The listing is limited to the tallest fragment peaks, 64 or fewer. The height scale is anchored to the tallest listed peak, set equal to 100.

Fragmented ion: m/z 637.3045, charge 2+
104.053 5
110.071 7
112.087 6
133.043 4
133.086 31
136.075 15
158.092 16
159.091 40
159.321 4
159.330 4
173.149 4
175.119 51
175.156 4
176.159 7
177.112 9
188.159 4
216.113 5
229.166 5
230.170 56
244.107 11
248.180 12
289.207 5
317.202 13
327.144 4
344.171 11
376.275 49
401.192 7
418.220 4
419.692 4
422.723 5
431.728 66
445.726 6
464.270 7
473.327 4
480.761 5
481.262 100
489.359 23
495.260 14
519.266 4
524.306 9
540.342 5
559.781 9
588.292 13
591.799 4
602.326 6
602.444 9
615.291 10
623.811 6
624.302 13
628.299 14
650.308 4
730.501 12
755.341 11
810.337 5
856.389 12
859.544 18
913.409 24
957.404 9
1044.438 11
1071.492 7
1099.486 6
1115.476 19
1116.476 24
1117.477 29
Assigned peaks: 175.12 -> y(1), 418.22 -> y(3), 519.27 -> y(4), 650.31 -> y(5), 810.34 -> y(6), 957.40 -> y(7), 317.20 -> b(1), 464.27 -> b(2), 624.30 -> b(3), 755.34 -> b(4), 856.39 -> b(5), 913.41 -> b(6), 1099.49 -> b(7), 158.09 -> y(1)-NH3, 344.17 -> y(2)-NH3, 401.19 -> y(3)-NH3, 289.21 -> a(1), 1071.49 -> a(7), 628.30 -> precursor-H2O++, 104.05 -> imm(M), 112.09 -> imm(R-NH3), 133.04 -> imm(C(cam)), 159.09 -> imm(W), 230.17 -> intact tag
Proposed sequence: [TMT6plex]-SFC[Carbamidomethyl]MTGWR
Confidence: 0.99
Modified residues: a TMT 6/10/11-plex tag on the N-terminus and carbamidomethylation on C3
Mass error: -0.2 ppm
Intensity explained: 36%
Bonds covered: 7 of 7
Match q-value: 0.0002
Observed mass: 1272.594 Da

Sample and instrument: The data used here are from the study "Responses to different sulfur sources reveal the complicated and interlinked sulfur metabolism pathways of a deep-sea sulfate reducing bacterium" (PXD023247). Sample from Oceanidesulfovibrio marinus. Experimental condition: run type: fraction series; strain: CS1; material: cells. Proteolytic enzyme: trypsin. Data were collected with HCD fragmentation on Q Exactive Plus.